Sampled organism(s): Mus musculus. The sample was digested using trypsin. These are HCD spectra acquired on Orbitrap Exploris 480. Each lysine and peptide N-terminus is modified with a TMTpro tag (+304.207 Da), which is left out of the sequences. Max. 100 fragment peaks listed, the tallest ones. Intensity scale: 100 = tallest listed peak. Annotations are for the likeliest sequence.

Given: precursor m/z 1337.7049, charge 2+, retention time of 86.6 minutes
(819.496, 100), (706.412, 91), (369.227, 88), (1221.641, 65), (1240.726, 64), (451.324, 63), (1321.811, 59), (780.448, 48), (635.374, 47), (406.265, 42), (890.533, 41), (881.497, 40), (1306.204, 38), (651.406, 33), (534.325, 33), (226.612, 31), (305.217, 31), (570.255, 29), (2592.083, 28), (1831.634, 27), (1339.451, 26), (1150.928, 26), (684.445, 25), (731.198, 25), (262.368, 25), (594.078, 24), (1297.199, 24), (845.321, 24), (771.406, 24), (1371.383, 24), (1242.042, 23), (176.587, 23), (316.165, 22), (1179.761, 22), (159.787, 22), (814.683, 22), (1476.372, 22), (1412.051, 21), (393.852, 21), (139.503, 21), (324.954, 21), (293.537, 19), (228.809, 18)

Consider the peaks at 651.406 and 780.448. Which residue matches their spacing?
The spacing comes out at 129.042. That corresponds to glutamate (E), residue mass 129.043.

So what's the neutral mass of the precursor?
Taking the proton mass 1.00728 off the m/z and then multiplying by 2 gives 2673.395 Da.

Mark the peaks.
[(451.324, "y1"), (651.406, "y3"), (780.448, "y4"), (881.497, "y5"), (406.265, "b1"), (534.325, "b2"), (635.374, "b3"), (706.412, "b4"), (819.496, "b5"), (890.533, "b6"), (1221.641, "b9"), (305.217, "intact tag")]

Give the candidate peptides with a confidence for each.
TQTAIASEDM(+15.99)PNTLTEAEK - high, 99%

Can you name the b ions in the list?
b1, b2, b3, b4, b5, b6 and b9.